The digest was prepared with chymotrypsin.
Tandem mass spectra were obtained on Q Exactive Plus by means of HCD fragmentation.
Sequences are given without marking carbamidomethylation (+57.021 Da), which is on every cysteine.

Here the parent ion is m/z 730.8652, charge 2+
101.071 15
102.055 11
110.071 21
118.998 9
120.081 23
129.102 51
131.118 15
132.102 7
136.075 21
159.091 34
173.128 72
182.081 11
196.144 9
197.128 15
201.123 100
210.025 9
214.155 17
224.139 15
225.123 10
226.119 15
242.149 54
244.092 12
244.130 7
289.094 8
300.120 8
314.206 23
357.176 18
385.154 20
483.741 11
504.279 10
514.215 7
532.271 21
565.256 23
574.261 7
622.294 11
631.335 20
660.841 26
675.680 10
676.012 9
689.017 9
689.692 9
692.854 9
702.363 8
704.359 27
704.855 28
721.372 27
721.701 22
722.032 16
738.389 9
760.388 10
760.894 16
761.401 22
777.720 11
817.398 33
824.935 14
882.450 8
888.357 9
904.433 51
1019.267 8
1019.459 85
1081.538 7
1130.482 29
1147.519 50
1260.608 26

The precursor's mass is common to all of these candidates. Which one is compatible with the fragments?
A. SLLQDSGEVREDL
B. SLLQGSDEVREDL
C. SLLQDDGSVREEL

A
The counts of b and y ions that match are 12 for A, 10 for B and 8 for C.

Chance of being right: 0.99
Peak labels: 101.071 (imm(Q)), 102.055 (imm(E)), 132.102 (y1), 173.128 (a2), 201.123 (b2), 214.155 (internal LQ-CO), 242.149 (internal LQ), 244.092 (internal QD), 314.206 (b3), 357.176 (internal LQD), 532.271 (y4), 565.256 (y10-H2O²⁺), 574.261 (y10²⁺), 622.294 (y11-NH3²⁺), 631.335 (y5), 760.388 (y6), 817.398 (y7), 904.433 (y8), 1019.459 (y9), 1130.482 (y10-NH3), 1147.519 (y10), 1260.608 (y11)